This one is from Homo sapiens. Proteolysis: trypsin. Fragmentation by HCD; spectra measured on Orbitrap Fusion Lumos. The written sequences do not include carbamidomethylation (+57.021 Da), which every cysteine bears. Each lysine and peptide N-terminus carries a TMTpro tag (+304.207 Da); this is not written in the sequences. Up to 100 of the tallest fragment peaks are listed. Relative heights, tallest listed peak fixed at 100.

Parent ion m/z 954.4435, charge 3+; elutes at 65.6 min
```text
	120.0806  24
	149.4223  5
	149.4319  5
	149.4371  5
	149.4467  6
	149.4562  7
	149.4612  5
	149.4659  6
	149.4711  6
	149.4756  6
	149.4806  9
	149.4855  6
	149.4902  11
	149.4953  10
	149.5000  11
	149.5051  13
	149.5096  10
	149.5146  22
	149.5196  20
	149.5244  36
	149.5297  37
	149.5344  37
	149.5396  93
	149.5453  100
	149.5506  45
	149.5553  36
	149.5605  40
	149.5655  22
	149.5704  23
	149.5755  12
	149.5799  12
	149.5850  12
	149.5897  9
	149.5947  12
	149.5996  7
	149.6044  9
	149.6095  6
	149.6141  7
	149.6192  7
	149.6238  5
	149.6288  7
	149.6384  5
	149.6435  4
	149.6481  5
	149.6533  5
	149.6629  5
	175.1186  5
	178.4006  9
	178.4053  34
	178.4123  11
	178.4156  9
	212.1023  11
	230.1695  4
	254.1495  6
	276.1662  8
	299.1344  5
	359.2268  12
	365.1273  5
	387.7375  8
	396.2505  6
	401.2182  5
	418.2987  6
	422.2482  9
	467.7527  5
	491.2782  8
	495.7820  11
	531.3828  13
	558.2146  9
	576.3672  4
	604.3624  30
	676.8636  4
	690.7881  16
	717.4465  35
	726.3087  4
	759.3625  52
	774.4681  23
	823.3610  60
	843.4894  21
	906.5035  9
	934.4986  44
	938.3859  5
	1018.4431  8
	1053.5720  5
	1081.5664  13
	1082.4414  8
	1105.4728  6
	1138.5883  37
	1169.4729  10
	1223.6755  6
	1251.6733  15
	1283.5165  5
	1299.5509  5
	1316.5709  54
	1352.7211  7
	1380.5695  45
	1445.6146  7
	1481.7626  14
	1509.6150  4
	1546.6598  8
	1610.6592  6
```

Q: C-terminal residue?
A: R, that is, arginine.

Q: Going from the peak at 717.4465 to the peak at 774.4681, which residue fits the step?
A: They sit 57.0216 apart, and that matches glycine (G) (residue mass 57.0215).

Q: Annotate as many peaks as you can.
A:
  120.08 immonium F
  175.12 y1
  276.17 y2
  299.13 int. PNS
  365.13 int. GCF
  491.28 b2
  558.21 int. PNSGSD
  576.37 a3
  604.36 b3
  690.79 y13^2
  717.45 b4
  726.31 y6
  759.36 y7-CH4SO
  774.47 b5
  823.36 y7
  906.50 a6
  934.50 b6
  938.39 y8
  1018.44 y10-CH4SO
  1053.57 a7
  1081.57 b7
  1082.44 y10
  1105.47 y11-CH4SO
  1138.59 b8
  1169.47 y11
  1223.68 a9
  1251.67 b9
  1283.52 y12
  1316.57 y13-CH4SO
  1352.72 b10
  1380.57 y13
  1445.61 y14-CH4SO
  1481.76 b11
  1509.62 y14
  1546.66 y15-CH4SO
  1610.66 y15

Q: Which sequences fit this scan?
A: GELLGCFGLTEPNSGSDPSSM(ox)ETR [99%]

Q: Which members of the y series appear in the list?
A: y1, y2, y6, y7, y8, y10, y11, y12, y13, y14 and y15.

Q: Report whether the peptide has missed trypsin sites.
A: Missed cleavages: none.

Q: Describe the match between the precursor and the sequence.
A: Error in ppm: -3.3 (calculated m/z 954.4466).

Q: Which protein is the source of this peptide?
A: Glutaryl-CoA dehydrogenase, mitochondrial (GCDH, Q92947), residues 171 to 194.